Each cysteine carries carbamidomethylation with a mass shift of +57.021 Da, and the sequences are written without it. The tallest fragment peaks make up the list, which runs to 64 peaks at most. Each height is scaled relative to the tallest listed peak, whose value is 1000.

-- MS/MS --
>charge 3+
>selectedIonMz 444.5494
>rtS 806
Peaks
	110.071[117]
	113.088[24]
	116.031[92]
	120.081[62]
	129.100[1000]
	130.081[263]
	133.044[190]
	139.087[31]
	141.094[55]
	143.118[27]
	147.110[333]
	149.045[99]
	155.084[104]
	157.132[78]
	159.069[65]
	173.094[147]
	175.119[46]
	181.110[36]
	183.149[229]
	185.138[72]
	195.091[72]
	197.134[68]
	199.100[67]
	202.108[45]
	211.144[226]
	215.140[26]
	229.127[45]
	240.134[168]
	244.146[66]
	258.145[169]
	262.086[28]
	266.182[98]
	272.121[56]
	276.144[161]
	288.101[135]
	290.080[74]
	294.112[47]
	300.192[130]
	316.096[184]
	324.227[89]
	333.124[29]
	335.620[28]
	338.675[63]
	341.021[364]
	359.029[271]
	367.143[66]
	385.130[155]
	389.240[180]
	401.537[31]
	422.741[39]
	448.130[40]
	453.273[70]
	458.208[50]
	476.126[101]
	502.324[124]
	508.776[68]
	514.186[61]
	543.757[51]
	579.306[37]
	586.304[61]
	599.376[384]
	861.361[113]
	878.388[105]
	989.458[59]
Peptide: [Delta:H(2)C(2)]-ECCEKPLLEK 90%
Calculated mass: 1330.6261 Da | Precursor mass error: +0.2 ppm | Matched intensity: 25% | Bond coverage: 5 of 9 | From protein: Albumin (ALB, P02768) | Protein's organism: Homo sapiens | Neutral mass: 1330.626 Da | Order not fixed by the main ion series: E1-C2, E4-K5, L8-K10
Fragment annotation:
- Imm-C(cam), 133.044
- y2-H2O, 258.145
- a2, 288.101
- y5++, 300.192
- b2, 316.096
- int(PLL), 324.227
- y3, 389.240
- a3, 448.130
- int(PLLE), 453.273
- b3, 476.126
- y4, 502.324
- y8++, 508.776
- y5, 599.376

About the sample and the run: Organism of origin: Homo sapiens. Peptides were produced with trypsin as the protease. Instrument used: Orbitrap Exploris 480.